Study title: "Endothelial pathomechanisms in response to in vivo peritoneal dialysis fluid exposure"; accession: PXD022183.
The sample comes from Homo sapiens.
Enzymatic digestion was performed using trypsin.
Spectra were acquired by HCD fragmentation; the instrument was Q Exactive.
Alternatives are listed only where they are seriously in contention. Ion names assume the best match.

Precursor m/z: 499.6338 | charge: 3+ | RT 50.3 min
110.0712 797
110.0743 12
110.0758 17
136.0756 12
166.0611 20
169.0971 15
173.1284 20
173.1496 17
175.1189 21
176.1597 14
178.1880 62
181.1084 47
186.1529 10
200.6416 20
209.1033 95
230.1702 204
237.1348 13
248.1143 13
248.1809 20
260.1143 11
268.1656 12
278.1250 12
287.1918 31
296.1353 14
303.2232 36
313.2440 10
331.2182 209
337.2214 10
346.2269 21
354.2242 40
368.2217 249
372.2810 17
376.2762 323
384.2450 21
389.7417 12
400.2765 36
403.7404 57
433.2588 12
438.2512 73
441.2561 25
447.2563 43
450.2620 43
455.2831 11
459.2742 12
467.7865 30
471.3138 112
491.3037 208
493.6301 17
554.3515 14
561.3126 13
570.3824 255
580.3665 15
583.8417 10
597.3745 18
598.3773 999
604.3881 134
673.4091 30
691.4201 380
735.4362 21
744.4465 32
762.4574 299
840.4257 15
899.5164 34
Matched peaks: 110.0712 Imm-H | 169.0971 int. PA | 181.1084 int. HA-CO | 209.1033 int. HA | 230.1702 cleaved tag | 237.1348 int. VH | 268.1656 int. PAV | 278.1250 int. HAS-H2O | 296.1353 int. HAS | 303.2232 a(1) | 331.2182 b(1) | 368.2217 b(5)²⁺ | 376.2762 y(1) | 400.2765 a(2) | 403.7404 b(6)²⁺ | 438.2512 b(7)-H2O²⁺ | 441.2561 y(6)-H2O²⁺ | 447.2563 b(7)²⁺ | 450.2620 y(6)²⁺ | 471.3138 a(3) | 491.3037 y(2) | 493.6301 p-H2O³⁺ | 561.3126 b(9)²⁺ | 570.3824 a(4) | 580.3665 b(4)-H2O | 583.8417 y(9)²⁺ | 598.3773 b(4) | 604.3881 y(3) | 673.4091 y(4)-H2O | 691.4201 y(4) | 735.4362 b(5) | 744.4465 y(5)-H2O | 762.4574 y(5) | 899.5164 y(6)
ID: [TMT6plex]-TPAVHASLDK[TMT6plex]
P(correct): 99%
Alternatives: nothing close
Modifications: a TMT 6/10/11-plex tag on the N-terminus and a TMT 6/10/11-plex tag on K10
Chemical formula: C61[13C]8H115N15[15N]2O19
Monoisotopic mass: 1495.8764 Da
Intensity explained: 90%
Bond coverage: 7 of 9
Cleavage: one end was not made by the enzyme
Residues the ladder does not order: P2-V4